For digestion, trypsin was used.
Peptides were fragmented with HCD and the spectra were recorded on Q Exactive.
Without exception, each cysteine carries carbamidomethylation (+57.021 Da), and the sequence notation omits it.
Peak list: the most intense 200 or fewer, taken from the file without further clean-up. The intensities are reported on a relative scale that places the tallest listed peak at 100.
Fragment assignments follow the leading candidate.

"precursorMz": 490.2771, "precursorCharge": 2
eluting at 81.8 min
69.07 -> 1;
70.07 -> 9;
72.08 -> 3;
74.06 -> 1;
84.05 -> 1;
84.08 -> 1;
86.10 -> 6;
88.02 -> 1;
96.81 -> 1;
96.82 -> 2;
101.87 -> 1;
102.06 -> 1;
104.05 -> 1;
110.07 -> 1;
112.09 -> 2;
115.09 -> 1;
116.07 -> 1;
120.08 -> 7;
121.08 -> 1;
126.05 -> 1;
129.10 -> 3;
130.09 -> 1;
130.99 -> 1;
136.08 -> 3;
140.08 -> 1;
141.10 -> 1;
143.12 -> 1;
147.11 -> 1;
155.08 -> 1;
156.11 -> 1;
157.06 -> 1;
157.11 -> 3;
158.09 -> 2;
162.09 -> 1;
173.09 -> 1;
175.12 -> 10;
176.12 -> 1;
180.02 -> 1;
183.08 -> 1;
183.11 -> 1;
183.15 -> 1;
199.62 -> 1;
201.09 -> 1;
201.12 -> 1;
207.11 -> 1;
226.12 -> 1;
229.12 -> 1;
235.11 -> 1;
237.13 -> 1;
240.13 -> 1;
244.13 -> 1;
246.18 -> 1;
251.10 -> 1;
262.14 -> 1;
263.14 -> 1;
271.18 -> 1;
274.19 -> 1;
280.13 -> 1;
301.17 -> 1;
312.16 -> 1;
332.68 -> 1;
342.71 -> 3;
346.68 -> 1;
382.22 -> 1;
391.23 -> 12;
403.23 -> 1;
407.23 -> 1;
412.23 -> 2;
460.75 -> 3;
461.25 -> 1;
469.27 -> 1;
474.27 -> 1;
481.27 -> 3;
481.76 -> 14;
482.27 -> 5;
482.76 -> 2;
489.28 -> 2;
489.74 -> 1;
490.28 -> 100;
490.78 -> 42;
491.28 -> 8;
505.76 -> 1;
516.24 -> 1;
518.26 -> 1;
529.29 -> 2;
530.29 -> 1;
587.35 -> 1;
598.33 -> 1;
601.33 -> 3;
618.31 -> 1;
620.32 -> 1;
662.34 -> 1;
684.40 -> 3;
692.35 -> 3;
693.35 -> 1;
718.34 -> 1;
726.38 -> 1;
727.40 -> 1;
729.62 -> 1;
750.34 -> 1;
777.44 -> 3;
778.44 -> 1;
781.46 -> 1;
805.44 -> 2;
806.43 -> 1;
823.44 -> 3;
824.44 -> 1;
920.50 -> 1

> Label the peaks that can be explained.
175.12 is y(1) +R; 598.33 is y(4) +FYI; 823.44 is y(6) +PQ; 412.23 is y(6)++; 382.22 is b(3) +RPQ; 529.29 is b(4) +F; 692.35 is b(5) +Y; 346.68 is b(5)++; 805.44 is b(6) +I; 157.11 is y(1)-H2O; 158.09 is y(1)-NH3; 271.18 is y(2)-NH3; 237.13 is b(2)-NH3; 777.44 is a(6); 481.27 is precursor-H2O++; 481.76 is precursor-NH3++; 490.28 is precursor++; 226.12 is internal PQ; 70.07 is immonium P; 84.05 is immonium Q-NH3; 86.10 is immonium L/I; 112.09 is immonium R-NH3; 120.08 is immonium F; 136.08 is immonium Y; 121.08 is immonium F iso1; 176.12 is y(1) iso1; 482.27 is precursor-NH3++ iso1; 482.76 is precursor-NH3++ iso2; 490.78 is precursor++ iso1; 491.28 is precursor++ iso2; 530.29 is b(4) iso1; 693.35 is b(5) iso1; 778.44 is a(6) iso1; 806.43 is b(6) iso1; 824.44 is y(6) iso1

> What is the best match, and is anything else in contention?
* RPQFYIR, probability 95%